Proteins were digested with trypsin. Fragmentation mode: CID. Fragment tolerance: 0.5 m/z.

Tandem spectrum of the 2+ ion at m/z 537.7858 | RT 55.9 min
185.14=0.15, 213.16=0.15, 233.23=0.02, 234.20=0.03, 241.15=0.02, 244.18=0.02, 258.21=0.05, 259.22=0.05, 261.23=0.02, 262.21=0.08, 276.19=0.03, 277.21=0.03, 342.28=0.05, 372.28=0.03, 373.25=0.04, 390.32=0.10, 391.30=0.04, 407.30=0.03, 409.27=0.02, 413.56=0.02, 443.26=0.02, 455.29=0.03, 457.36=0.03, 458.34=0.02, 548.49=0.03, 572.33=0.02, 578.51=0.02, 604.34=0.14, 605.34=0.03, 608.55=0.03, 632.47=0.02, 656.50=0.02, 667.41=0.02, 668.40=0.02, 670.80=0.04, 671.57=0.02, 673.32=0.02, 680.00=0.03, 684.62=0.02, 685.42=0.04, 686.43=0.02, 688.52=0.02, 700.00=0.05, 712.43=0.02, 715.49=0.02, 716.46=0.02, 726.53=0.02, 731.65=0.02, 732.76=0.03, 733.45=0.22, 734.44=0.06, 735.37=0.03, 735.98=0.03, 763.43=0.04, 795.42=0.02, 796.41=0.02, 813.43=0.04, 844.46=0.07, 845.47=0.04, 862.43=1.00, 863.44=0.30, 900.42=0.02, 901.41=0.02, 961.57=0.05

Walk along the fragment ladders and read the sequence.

Precursor record: m/z 537.7858 | charge 2+ | neutral mass 1073.557 Da.

The y-ion series, read from the C-terminus, with a start of 19.018 (water plus a proton):
y2 262.21: +243.19 = a gap, perhaps D + K/Q, or E + N, or G + W, or R + S
y3 390.32: +128.11 = K/Q
y5 604.34: +214.02 = a gap, perhaps D + V, or L/I + T
y6 733.45: +129.11 = E
y7 862.43: +128.98 = E
y8 961.57: +99.14 = V
From the last y ion to the whole peptide (MH+): 112.99 = L/I

b series, read from the N-terminus, starting from a proton (1.007):
b2 213.16: +212.15 = a gap, perhaps D + P, or L/I + V
b3 342.28: +129.12 = E
b5 572.33: +230.05 = a gap, perhaps D + D, or E + T, or M + V
b6 685.42: +113.09 = L/I
b7 813.43: +128.01 = K/Q
From the last b ion to the whole peptide (MH+ - H2O): 243.12 = a gap, perhaps D + K/Q, or E + N, or G + W, or R + S

Given the precursor mass, the b ion at 572.33 and the y ion at 604.34 break bonds that are 101.10 apart: T

Together the steps give LVEETL(K/Q)<gap 243.19>, with each open stretch written as its mass. Mass does not tell L from I, so L stands for either.

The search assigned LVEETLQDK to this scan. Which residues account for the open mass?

The gap of 243.19 is DK, calculated 243.122.
The whole peptide comes to 1073.560 Da, against 1073.557 measured.

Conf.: confident, 99%
Fragment assignments: 185.14 is a2 | 213.16 is b2 | 262.21 is y2 | 342.28 is b3 | 372.28 is y3-H2O | 373.25 is y3-NH3 | 390.32 is y3 | 391.30 is y3 M+1 | 572.33 is b5 | 604.34 is y5 | 605.34 is y5 M+1 | 667.41 is b6-H2O | 685.42 is b6 | 686.43 is b6 M+1 | 715.49 is y6-H2O | 716.46 is y6-NH3 | 733.45 is y6 | 734.44 is y6 M+1 | 795.42 is b7-H2O | 796.41 is b7-NH3 | 813.43 is b7 | 844.46 is y7-H2O | 862.43 is y7 | 863.44 is y7 M+1 | 961.57 is y8